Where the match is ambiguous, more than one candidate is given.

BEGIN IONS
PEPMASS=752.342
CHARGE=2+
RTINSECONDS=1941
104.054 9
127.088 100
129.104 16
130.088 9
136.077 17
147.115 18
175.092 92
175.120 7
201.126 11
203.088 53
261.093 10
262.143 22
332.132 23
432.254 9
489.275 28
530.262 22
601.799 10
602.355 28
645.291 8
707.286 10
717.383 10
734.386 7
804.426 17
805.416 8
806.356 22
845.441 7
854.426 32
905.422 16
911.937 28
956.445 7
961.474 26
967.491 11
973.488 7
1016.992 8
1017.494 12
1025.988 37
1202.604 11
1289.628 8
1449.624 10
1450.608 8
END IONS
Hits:
1) C[+57.0215]PSWNTIDPEER [likely]
Peak identities:
mz,ion
530.262,y4
645.291,y5
175.120,y1
956.445,y8-NH3

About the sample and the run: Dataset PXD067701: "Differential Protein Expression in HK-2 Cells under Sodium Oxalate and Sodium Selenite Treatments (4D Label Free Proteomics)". This one is from Homo sapiens. Conditions of this sample: strain: HK-2; material: cells; treatment: sodium oxalate. Protease for the digest: trypsin. The mass spectrometer used was Q Exactive, with HCD as the fragmentation method.